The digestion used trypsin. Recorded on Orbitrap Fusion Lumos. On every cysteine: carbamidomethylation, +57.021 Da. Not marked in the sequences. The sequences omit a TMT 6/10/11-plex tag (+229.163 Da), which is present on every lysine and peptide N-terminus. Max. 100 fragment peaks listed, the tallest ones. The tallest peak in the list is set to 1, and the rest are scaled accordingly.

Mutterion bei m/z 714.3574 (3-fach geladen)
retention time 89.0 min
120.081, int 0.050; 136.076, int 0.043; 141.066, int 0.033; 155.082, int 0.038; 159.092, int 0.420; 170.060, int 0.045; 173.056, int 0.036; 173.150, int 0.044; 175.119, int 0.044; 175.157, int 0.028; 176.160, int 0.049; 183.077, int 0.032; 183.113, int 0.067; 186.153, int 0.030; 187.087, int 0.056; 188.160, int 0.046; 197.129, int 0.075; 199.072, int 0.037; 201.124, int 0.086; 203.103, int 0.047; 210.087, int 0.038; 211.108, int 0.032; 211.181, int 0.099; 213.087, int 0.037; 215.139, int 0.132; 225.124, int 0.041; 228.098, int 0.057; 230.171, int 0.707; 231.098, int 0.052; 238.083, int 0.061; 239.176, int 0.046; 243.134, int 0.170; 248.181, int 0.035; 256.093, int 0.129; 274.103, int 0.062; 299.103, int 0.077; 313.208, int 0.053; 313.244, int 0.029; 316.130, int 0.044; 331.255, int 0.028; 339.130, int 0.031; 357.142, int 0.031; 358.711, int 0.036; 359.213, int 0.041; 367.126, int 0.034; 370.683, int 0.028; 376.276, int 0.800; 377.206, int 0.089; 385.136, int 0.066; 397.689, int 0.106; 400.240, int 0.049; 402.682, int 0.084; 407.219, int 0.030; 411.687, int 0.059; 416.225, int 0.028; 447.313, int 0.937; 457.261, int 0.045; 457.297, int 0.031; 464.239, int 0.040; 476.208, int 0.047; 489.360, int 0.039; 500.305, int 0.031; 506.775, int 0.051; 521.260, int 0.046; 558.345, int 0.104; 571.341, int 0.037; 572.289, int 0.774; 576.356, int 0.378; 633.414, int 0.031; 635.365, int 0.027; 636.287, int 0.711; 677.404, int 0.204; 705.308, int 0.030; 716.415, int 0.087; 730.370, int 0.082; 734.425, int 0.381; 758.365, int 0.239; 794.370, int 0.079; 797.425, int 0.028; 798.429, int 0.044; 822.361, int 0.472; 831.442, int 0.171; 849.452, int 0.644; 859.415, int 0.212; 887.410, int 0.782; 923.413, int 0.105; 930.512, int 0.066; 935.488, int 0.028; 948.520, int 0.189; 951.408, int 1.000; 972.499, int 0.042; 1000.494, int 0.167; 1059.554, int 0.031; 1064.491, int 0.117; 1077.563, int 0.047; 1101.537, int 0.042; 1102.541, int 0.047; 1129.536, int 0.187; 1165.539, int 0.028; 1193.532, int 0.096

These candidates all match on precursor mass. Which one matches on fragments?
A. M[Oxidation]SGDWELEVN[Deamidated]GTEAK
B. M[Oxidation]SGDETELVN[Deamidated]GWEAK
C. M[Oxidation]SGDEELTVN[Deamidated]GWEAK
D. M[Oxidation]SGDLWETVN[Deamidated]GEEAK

Chosen: A (M[Oxidation]SGDWELEVN[Deamidated]GTEAK).

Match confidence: 99%
Marked peaks:
159.09 W immonium
173.06 int. GD
203.10 int. TE-CO
213.09 int. TE-H2O
215.14 int. EL-CO
225.12 int. EL-H2O
230.17 whole tag
231.10 int. TE
243.13 int. EL
256.09 int. N[Deamidated]GT-H2O
274.10 int. N[Deamidated]GT
316.13 int. WE
358.71 y(5)-H2O++
376.28 y(1)
377.21 b(1)
400.24 b(2)-CH4SO
416.23 y(6)-H2O++
447.31 y(2)
457.26 b(3)-CH4SO
464.24 b(2)
521.26 b(3)
558.35 y(3)-H2O
572.29 b(4)-CH4SO
576.36 y(3)
636.29 b(4)
677.40 y(4)
716.42 y(5)-H2O
734.43 y(5)
758.37 b(5)-CH4SO
794.37 a(5)
822.36 b(5)
831.44 y(6)-H2O
849.45 y(6)
887.41 b(6)-CH4SO
923.41 a(6)
930.51 y(7)-H2O
948.52 y(7)
951.41 b(6)
1000.49 b(7)-CH4SO
1059.55 y(8)-H2O
1064.49 b(7)
1077.56 y(8)
1129.54 b(8)-CH4SO
1165.54 a(8)
1193.53 b(8)